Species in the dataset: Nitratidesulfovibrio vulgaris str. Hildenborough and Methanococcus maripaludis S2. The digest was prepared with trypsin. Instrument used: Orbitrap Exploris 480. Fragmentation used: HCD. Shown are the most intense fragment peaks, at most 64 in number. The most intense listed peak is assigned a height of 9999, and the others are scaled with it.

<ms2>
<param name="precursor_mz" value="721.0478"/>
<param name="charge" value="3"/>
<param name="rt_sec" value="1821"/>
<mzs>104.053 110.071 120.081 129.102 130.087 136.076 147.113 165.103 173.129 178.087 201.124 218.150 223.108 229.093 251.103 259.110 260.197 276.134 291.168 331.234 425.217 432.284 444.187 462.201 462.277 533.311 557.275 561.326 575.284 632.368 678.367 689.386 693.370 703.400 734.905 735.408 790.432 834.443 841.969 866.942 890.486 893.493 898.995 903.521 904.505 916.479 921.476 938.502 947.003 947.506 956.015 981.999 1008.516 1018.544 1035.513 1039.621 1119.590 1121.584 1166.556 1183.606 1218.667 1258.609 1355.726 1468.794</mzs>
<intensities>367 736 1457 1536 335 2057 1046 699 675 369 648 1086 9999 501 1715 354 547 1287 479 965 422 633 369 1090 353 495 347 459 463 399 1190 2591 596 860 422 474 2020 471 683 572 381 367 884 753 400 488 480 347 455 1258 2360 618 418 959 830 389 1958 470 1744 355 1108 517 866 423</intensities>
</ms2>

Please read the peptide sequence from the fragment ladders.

Neutral precursor mass: 2160.122 Da, from m/z 721.0478 at charge 3+.

The y series is read from the C-terminus and starts from water plus a proton (19.018):
y1 147.113: +128.095 = K
y2 218.150: +71.037 = A
y3 331.234: +113.084 = L/I
y4 432.284: +101.050 = T
y5 561.326: +129.042 = E
y6 632.368: +71.042 = A
y7 689.386: +57.018 = G
y8 790.432: +101.046 = T
y9 903.521: +113.089 = L/I
y10 1018.544: +115.023 = D
y11 1119.590: +101.046 = T
y12 1218.667: +99.077 = V
y13 1355.726: +137.059 = H
y14 1468.794: +113.068 = L/I
Spacing between the final y ion and MH+: 692.33 = a gap, not read here

b ions in order from the N-terminus, measured from a proton (1.007):
b2 251.103: +250.096 = a gap, perhaps C + F, or S + Y
b 1258.609: +1007.506 = a gap, not read here

The complement of y 1468.794 lies 442.24 from b 251.103: a gap, not read here

Together the steps give <250.096><442.24>LHVTDLTGAETLAK, with each open stretch written as its mass. Any L could be I.

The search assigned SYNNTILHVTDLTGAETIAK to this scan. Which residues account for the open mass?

SY accounts for the 250.096 gap (calc. 250.095).
NNTI accounts for the 442.24 gap (calc. 442.218).
Its calculated mass is 2160.106 Da, and the precursor gives 2160.122.

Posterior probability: 0.99
Explained peaks: imm(H) 110.071, y1-H2O 129.102, y1-NH3 130.087, imm(Y) 136.076, y1 147.113, y2-NH3 201.124, y2 218.150, a2 223.108, int. NN 229.093, b2 251.103, y3 331.234, y4 432.284, y5 561.326, y6 632.368, y13++ 678.367, y7 689.386, y14++ 734.905, y14++ iso1 735.408, y8 790.432, y16++ 841.969, y17-NH3++ 890.486, y17++ 898.995, y9 903.521, y18-H2O++ 947.003, y18-NH3++ 947.506, y18++ 956.015, y10 1018.544, y11 1119.590, y12 1218.667, b11 1258.609, y13 1355.726, y14 1468.794